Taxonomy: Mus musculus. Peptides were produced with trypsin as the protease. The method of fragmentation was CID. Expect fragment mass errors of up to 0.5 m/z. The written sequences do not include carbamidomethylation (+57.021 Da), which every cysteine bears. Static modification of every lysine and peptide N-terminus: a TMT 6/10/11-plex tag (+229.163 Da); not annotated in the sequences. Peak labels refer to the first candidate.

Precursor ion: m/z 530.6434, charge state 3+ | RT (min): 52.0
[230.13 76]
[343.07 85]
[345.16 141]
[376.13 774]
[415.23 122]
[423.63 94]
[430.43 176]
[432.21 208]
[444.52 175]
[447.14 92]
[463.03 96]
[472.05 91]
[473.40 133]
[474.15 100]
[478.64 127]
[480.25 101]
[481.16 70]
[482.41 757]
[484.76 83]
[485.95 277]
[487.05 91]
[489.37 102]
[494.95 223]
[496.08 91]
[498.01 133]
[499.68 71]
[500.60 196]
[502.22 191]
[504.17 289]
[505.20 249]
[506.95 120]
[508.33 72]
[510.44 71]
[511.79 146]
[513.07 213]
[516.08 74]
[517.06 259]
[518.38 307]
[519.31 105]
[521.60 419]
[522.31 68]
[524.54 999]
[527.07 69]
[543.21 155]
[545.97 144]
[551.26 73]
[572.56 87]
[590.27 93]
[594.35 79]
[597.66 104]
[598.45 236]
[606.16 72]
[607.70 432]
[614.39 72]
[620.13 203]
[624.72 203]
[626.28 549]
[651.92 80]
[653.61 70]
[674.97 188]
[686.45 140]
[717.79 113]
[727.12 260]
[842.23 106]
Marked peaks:
y1 +K	376.13
y2 +E	505.20
y3 +D	620.13
y5++ +DQ	432.21
y6++ +T	482.41
b4	626.28
b8++	543.21
b9++ +E	607.70
prec-H2O+++	524.54
Best candidate: ALLVTDQDEK
Confidence: near certain
Theoretical neutral mass: 1588.9078 Da
Mass error: +0.4 ppm
Explained intensity: 37%
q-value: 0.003
Protein: Ubiquitin carboxyl-terminal hydrolase 8 (Usp8, Q80U87)
Species: Mus musculus
Observed mass: 1588.908 Da
Residues the ladder does not order: A1-V4, D6-Q7